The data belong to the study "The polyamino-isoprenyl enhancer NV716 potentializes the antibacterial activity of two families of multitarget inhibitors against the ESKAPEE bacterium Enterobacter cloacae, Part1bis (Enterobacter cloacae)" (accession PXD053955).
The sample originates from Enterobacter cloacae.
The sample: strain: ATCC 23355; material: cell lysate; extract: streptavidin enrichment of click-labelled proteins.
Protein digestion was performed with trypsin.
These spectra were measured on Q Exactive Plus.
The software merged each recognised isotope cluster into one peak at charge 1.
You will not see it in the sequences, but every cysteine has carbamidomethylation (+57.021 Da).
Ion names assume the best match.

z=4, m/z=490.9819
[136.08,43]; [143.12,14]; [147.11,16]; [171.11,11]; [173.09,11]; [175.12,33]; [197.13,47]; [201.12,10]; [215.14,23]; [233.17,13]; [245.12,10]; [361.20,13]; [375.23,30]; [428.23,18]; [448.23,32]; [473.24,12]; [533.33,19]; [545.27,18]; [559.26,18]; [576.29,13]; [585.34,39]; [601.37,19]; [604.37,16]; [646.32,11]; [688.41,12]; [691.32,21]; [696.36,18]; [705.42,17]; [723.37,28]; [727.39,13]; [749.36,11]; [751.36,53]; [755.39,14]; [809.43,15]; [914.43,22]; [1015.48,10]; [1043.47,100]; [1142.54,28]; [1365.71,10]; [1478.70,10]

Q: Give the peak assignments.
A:
* 175.12 = y1+
* 361.20 = y2+
* 448.23 = y3+
* 576.29 = y4+
* 691.32 = y5+
* 428.23 = b4+
* 751.36 = b6+
* 914.43 = b7+
* 1043.47 = b8+
* 1142.54 = b9+
* 559.26 = y4-NH3+
* 723.37 = a6+
* 1015.48 = a8+
* 136.08 = Imm-Y

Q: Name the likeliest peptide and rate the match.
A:
#1 RGVDWHYEVQDQSWR (very strong, 99%)

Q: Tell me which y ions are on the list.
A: y1, y2, y3, y4 and y5.

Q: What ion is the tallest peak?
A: m/z 1043.47 represents b8+, namely the first 8 residues (RGVDWHYE), charge 1+.

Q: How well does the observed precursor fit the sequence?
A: Referenced to the computed m/z of 490.9817, the error is +0.5 ppm.